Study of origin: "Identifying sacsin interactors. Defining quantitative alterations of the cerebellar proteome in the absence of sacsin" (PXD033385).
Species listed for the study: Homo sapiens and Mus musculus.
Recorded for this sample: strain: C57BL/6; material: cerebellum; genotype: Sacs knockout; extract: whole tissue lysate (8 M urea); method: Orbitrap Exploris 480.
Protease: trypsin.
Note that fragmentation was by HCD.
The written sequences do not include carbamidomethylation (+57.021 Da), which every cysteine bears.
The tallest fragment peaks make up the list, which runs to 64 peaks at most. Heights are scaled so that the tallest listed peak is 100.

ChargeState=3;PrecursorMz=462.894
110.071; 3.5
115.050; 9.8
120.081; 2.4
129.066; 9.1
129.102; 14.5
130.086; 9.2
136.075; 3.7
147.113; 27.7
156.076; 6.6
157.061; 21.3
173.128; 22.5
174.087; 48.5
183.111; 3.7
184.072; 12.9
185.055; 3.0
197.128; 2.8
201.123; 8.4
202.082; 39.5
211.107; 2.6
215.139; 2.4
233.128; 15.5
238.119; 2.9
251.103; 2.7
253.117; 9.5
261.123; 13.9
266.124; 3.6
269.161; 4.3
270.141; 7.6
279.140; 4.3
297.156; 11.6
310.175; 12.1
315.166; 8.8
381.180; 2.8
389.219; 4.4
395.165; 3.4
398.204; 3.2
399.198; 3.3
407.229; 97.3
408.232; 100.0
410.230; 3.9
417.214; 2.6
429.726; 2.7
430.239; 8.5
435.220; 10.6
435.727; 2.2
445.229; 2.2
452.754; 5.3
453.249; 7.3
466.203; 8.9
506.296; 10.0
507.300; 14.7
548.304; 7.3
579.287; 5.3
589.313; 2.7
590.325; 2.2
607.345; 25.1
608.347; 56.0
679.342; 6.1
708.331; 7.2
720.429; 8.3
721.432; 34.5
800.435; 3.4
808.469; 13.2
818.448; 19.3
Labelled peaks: {"y1": 147.113, "y4": 435.220, "y5": 548.304, "y6": 679.342, "b2": 266.124, "b3": 395.165, "b4": 466.203, "b5": 579.287, "b6": 708.331, "y1-18": 129.102, "y1-17": 130.086, "H immonium": 110.071}
Interpretation: HQEALEMISNSK
Confidence: probable
Runners-up: none in contention
Modified residues: none | Chemical formula: C57H95N17O21S | Theoretical neutral mass: 1385.6609 Da | Protein: Secernin-3 (Scrn3, Q3TMH2) | Position in protein: 351-362 | Taxon: Mus musculus | Residues whose order the peaks leave open: H1-Q2, S9-S11